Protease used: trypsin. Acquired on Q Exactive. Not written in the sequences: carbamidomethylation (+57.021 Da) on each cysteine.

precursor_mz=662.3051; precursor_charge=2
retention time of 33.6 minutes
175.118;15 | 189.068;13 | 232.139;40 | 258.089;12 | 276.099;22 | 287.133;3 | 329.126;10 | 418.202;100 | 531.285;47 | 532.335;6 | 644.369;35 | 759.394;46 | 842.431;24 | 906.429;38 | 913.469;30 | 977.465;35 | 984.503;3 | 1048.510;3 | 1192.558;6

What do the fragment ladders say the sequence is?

The precursor ion (m/z 662.3051, charge 2+) has a neutral mass of 1322.596 Da.

In the y series, reading runs from the C-terminus and begins at water plus a proton (19.018):
y1 175.118: +156.100 = R
y2 232.139: +57.021 = G
y ion 418.202: +186.063 = possibly W, or A + D, or E + G
y ion 531.285: +113.083 = L/I
y ion 644.369: +113.084 = L/I
y ion 759.394: +115.025 = D
y ion 906.429: +147.035 = M(+15.99)
y ion 977.465: +71.036 = A
y ion 1048.510: +71.045 = A
From the end of the y ladder to the whole peptide (MH+): 275.09 = possibly M(+15.99) + Q

What the steps support is (275.09 Da)AAM(+15.99)DLL(186.063 Da)GR; they leave the rest open. Leu and Ile weigh the same, so both are written L.

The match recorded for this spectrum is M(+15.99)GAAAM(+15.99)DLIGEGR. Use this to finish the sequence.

275.09 = M(+15.99)GA (calculated 275.094)
186.063 = GE (calculated 186.064)
Peptide mass: 1322.596 Da (calculated).

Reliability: 0.99
Peak identities:
m/z 175.118: y1+
m/z 232.139: y2+
m/z 418.202: y4+
m/z 531.285: y5+
m/z 644.369: y6+
m/z 759.394: y7+
m/z 906.429: y8+
m/z 977.465: y9+
m/z 1048.510: y10+
m/z 276.099: b3+
m/z 842.431: y8-CH4SO+
m/z 913.469: y9-CH4SO+
m/z 984.503: y10-CH4SO+
m/z 258.089: b3-H2O+
m/z 329.126: b4-H2O+